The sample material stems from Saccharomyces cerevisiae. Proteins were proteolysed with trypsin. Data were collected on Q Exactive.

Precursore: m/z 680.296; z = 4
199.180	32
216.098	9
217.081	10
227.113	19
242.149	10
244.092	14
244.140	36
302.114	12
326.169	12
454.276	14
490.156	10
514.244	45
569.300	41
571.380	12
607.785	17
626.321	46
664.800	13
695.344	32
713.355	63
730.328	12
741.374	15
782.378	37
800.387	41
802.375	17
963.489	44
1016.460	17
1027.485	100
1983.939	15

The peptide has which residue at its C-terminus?
K = lysine.

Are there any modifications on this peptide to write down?
Yes, record oxidation on M21.

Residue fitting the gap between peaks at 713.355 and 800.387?
With a residue mass of 87.032, serine (S) matches the gap of 87.032.

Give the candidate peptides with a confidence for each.
SRPLDGSSTDNEMDWPQEHEM[+15.9949]IK
ID confidence: highly likely

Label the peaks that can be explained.
| m/z | ion |
|---|---|
| 802.38 | y6 |
| 1027.49 | y8 |
| 514.24 | y8^2 |
| 664.80 | y10^2 |
| 244.14 | b2 |
| 454.28 | b4 |
| 569.30 | b5 |
| 626.32 | b6 |
| 713.36 | b7 |
| 800.39 | b8 |
| 1016.46 | b10 |
| 963.49 | y8-64 |
| 227.11 | b2-17 |
| 695.34 | b7-18 |
| 782.38 | b8-18 |
| 216.10 | NE-28 internal |
| 217.08 | TD internal |
| 244.09 | NE internal |
| 302.11 | DW internal |
| 326.17 | PLD internal |
| 490.16 | DNEM internal |

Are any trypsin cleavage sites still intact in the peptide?
No missed sites.

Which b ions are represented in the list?
b2, b4, b5, b6, b7, b8 and b10.

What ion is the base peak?
The annotation at m/z 1027.485 is y8, which stands for the last 8 residues (PQEHEMIK), charge 1+.

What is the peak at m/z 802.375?
For m/z 802.375, the assignment is y6: the last 6 residues (EHEMIK), charge 1+.